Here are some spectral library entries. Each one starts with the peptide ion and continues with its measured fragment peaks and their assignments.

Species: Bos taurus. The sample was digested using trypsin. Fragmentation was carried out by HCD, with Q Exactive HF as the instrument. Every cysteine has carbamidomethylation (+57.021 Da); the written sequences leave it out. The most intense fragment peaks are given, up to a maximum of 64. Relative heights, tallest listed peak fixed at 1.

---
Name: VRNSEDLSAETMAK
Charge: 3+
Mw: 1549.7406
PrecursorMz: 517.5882
mz: [147.11, 155.08, 158.09, 159.08, 173.09, 173.13, 175.12, 193.10, 201.09, 201.12, 208.10, 218.15, 221.09, 225.12, 229.12, 233.13, 233.16, 240.10, 241.08, 242.15, 242.19, 258.11, 258.14, 260.20, 302.14, 304.12, 325.19, 349.19, 353.18, 371.19, 389.25, 436.22, 450.24, 457.25, 482.27, 499.29, 501.27, 509.26, 561.27, 566.78, 576.32, 579.28, 586.30, 598.37, 616.80, 650.32, 659.35, 661.33, 664.34, 666.84, 701.32, 737.35, 746.40, 773.39, 775.38, 793.37, 810.44, 811.45, 814.40, 875.44, 904.40, 921.42, 936.45, 937.46]
intensity: [0.39, 0.06, 0.07, 0.23, 0.06, 0.08, 0.22, 0.14, 0.08, 0.20, 0.05, 0.11, 0.09, 0.09, 0.05, 0.14, 0.06, 0.21, 0.06, 0.12, 0.08, 0.40, 0.05, 0.52, 0.07, 0.16, 0.10, 0.16, 0.07, 0.11, 0.05, 0.10, 0.13, 0.09, 0.06, 1.00, 0.05, 0.07, 0.08, 0.06, 0.05, 0.24, 0.18, 0.09, 0.08, 0.29, 0.05, 0.05, 0.05, 0.05, 0.96, 0.38, 0.06, 0.15, 0.06, 0.24, 0.05, 0.06, 0.16, 0.10, 0.05, 0.06, 0.07, 0.08]
ion: ["y1", null, null, null, null, null, null, null, null, "y2-NH3", null, "y2", null, null, null, null, null, null, null, null, null, null, null, null, "internal AET", null, null, "y3", null, null, null, null, "y4", "b4", null, null, null, null, "y5-H2O", null, null, "y5", "b5", null, null, "y6", null, null, null, null, "b6", "y7", null, null, null, null, null, null, "b7", null, null, null, null, null]
Confidence: almost certain, 99%